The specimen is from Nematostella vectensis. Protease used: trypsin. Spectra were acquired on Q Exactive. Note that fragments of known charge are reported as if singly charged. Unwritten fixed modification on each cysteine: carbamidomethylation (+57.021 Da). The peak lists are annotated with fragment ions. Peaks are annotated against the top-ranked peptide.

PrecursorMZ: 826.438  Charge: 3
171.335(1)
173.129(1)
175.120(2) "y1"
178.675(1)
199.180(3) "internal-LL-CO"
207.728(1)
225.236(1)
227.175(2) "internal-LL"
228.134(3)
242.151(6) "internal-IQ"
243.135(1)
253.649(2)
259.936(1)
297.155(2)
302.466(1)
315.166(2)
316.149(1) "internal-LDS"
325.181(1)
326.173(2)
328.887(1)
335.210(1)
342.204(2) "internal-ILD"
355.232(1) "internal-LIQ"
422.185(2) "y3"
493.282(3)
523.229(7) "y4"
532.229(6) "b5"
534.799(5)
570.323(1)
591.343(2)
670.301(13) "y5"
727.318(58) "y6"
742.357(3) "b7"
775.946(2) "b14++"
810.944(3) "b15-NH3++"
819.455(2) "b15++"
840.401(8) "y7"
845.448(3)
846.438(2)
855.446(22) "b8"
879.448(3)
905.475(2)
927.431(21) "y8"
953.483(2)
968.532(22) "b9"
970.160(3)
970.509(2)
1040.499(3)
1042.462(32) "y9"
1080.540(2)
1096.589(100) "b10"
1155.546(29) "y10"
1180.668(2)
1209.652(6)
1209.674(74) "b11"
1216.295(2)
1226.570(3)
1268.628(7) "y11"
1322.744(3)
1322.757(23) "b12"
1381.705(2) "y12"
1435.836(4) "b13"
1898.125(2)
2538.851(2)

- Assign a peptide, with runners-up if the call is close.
  ADAHHPLLIQLILDSLGFTCSR
Posterior probability: 0.99
Not ruled out: nothing close

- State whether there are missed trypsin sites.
  Missed sites: 0.

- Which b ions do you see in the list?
  b5, b7, b8, b9, b10, b11, b12, b13, b14 and b15.